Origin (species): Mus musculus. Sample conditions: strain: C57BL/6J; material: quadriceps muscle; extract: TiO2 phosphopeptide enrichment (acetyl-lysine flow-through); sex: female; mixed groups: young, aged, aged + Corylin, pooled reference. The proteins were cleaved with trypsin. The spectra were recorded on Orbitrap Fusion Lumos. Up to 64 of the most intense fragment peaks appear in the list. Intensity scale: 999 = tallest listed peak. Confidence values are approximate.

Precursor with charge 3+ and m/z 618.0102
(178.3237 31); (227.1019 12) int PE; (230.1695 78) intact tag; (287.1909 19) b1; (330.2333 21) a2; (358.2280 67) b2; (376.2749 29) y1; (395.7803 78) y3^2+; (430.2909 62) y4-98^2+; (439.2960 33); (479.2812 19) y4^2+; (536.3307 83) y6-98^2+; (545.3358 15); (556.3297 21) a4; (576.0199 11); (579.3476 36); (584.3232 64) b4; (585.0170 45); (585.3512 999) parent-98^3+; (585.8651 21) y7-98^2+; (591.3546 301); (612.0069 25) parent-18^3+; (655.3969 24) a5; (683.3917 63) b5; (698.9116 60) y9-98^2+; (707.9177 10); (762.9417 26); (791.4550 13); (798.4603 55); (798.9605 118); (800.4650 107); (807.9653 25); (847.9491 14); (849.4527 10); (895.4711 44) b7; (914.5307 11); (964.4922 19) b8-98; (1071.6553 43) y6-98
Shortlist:
1. (+229.16)-GAPEVPDS(+79.97)GK(+229.16)K(+229.16) (confident, 99%)
Modifications: a TMT 6/10/11-plex tag on the N-terminus, phosphorylation on S8, a TMT 6/10/11-plex tag on K10 and a TMT 6/10/11-plex tag on K11
Theoretical neutral mass: 1851.0112 Da
Precursor error: -1.3 ppm
Intensity explained: 68%
Backbone bonds with an ion: 7 of 10
Neutral mass: 1851.009 Da